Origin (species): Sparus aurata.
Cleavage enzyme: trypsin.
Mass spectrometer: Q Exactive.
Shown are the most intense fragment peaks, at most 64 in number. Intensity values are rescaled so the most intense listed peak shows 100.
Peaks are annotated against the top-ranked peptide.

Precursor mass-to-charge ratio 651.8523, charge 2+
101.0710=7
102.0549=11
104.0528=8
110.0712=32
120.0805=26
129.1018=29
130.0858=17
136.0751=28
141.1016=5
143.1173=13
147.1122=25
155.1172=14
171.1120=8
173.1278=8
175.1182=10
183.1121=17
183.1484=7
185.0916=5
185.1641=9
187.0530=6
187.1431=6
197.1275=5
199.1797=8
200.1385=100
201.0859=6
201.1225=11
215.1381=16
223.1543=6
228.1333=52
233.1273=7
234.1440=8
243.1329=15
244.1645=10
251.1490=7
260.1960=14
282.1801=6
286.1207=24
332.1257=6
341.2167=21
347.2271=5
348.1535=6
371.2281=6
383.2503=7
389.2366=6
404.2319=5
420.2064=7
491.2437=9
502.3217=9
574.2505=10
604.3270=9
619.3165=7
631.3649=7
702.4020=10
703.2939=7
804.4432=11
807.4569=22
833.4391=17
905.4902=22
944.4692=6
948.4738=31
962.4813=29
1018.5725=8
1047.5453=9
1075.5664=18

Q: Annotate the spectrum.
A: 102.05 = imm. E, 104.05 = imm. M, 129.10 = y1-H2O, 130.09 = y1-NH3, 147.11 = y1, 200.14 = a2, 228.13 = b2, 260.20 = y2, 332.13 = internal-EMA, 341.22 = b3, 371.23 = y3-H2O, 389.24 = y3, 502.32 = y4, 631.36 = y5, 702.40 = y6, 833.44 = y7, 944.47 = y8-H2O, 962.48 = y8, 1075.57 = y9

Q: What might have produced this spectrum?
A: NLIEMAELEIK, probability 0.99